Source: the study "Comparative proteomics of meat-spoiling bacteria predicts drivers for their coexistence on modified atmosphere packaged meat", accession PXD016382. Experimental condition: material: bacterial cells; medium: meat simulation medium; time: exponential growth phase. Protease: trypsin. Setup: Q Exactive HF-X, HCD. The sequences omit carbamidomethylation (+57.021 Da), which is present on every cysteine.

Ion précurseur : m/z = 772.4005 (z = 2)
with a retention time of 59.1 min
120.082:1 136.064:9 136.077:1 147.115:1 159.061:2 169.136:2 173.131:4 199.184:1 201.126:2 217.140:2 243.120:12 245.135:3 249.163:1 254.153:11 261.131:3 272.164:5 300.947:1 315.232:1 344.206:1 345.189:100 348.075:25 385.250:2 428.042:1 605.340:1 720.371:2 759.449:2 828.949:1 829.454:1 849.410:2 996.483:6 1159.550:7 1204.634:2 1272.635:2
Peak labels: b3-18 (254.15), y9 (1159.55), y8 (996.48), b3 (272.16), y7 (849.41), y10 (1272.64), b4 (385.25), y6 (720.37), y1 (147.12), y5 (605.34), imm. Y (136.08), imm. F (120.08)
Leading candidate: GTILYFEDMDIVK (secure)
Modifications: none | Chemical formula: C71H110N14O22S | Calculated mass: 1542.7640 Da | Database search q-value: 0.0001